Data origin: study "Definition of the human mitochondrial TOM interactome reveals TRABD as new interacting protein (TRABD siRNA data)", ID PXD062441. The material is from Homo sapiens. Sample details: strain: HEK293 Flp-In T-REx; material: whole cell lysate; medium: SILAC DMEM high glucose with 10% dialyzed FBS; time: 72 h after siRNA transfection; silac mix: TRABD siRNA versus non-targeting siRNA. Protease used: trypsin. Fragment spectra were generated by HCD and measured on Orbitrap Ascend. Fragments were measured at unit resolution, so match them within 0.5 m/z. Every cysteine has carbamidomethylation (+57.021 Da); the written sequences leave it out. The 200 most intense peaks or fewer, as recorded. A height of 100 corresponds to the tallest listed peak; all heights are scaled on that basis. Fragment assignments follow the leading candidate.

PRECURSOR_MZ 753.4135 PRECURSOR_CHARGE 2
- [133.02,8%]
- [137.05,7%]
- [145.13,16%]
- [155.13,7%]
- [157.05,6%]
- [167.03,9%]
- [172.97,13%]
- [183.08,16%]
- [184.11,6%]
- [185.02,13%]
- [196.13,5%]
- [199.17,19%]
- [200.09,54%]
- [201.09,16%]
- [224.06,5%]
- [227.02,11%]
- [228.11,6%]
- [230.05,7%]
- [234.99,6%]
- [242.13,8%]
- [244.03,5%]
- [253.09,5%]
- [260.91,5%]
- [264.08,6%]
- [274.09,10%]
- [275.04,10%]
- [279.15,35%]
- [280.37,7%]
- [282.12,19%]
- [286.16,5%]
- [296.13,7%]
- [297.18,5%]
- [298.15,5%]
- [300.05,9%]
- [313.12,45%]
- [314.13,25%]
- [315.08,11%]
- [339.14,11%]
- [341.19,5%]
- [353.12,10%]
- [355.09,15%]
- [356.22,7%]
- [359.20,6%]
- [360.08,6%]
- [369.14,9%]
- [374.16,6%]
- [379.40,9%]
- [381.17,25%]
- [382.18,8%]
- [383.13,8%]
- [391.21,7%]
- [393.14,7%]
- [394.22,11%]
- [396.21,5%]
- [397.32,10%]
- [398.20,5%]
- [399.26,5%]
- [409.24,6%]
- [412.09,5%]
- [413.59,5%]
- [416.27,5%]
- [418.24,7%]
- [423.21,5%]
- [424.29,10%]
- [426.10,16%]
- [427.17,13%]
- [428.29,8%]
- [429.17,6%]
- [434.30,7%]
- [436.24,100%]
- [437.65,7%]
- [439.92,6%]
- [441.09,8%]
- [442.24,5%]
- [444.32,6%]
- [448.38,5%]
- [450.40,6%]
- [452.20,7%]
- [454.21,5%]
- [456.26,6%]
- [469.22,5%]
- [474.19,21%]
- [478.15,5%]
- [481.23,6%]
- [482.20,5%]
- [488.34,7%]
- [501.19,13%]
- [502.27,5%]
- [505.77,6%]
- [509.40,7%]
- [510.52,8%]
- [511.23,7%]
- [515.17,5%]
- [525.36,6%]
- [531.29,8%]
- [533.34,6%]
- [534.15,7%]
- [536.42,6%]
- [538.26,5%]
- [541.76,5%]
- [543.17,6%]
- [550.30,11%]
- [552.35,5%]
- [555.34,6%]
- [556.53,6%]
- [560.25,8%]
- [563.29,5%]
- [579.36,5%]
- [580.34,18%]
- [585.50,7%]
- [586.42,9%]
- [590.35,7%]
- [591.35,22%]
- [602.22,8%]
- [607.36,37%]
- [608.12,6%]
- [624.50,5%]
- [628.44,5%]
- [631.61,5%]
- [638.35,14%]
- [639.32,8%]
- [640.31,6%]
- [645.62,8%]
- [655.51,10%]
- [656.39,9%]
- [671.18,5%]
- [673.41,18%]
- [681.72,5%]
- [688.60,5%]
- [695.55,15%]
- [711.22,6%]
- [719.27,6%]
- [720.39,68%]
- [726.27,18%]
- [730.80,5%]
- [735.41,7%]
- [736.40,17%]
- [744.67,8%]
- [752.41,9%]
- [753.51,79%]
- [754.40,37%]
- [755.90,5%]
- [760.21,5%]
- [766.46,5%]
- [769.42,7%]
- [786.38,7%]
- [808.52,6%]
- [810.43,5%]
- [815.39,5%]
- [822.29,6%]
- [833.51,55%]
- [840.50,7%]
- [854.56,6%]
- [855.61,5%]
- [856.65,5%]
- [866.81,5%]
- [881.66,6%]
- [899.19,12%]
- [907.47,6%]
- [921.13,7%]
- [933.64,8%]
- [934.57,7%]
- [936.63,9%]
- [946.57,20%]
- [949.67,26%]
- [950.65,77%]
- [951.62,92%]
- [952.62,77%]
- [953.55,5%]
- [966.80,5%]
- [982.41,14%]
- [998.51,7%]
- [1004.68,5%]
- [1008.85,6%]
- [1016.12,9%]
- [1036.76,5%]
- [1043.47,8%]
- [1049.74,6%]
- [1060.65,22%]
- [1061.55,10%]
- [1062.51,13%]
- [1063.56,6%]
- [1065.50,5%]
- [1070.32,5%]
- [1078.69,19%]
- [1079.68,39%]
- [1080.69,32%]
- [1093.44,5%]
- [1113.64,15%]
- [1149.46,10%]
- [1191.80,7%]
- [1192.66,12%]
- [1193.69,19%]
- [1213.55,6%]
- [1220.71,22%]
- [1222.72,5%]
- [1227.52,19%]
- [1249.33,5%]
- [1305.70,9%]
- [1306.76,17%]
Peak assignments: 145.13 = a2, 172.97 = b2, 242.13 = y2, 286.16 = b3, 339.14 = y3, 436.24 = y4, 533.34 = y5-NH3, 543.17 = b5-NH3, 550.30 = y5, 560.25 = b5, 590.35 = y6-NH3, 607.36 = y6, 673.41 = b6, 720.39 = y7, 769.42 = b7-NH3, 786.38 = b7, 833.51 = y8, 946.57 = y9, 1060.65 = y10, 1061.55 = y10 isotope, 1220.71 = y11
Potential peptides:
- TAICNLILGNPPSK(+8) 0.99
Modifications: a heavy SILAC label on K14 | Formula: C59[13C]6H112N16[15N]2O20S | Calculated monoisotopic mass: 1504.8163 Da | Bonds covered: 11 of 13 | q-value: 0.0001 | Protein: RNA-binding protein PNO1 (PNO1, Q9NRX1) | Protein positions: 223-236 | Measured neutral mass: 1504.812 Da